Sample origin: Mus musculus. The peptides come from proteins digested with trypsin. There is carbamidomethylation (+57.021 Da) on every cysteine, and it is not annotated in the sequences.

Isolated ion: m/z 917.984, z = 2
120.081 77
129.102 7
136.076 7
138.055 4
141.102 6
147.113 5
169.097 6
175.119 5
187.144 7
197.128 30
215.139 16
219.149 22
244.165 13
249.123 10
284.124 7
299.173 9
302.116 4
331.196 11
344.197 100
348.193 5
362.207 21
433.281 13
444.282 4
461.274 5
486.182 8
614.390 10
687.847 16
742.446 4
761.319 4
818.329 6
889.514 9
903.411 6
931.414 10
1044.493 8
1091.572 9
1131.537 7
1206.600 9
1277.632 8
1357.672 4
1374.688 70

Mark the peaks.
  147.11 y_1
  244.17 y_2
  331.20 y_3
  444.28 y_4
  614.39 y_6
  742.45 y_7
  889.51 y_8
  1091.57 y_10
  1206.60 y_11
  1277.63 y_12
  1374.69 y_13
  687.85 y_13++
  215.14 b_2
  362.21 b_3
  461.27 b_4
  129.10 y_1-H2O
  1357.67 y_13-NH3
  197.13 b_2-H2O
  344.20 b_3-H2O
  187.14 a_2
  433.28 a_4
  141.10 int(PA-CO)
  169.10 int(PA)
  249.12 int(TF)
  284.12 int(PAD)
  299.17 int(QGI)
  348.19 int(TFV)
  486.18 int(PADSD)
  120.08 immonium F

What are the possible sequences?
* ITFVPADSDFQGILSPK | 0.99

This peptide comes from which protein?
Barttin (Bsnd, Q8VIM4), residues 60 to 76.

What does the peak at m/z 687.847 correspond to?
m/z 687.847 is y_13++: the last 13 residues (PADSDFQGILSPK), charge 2+.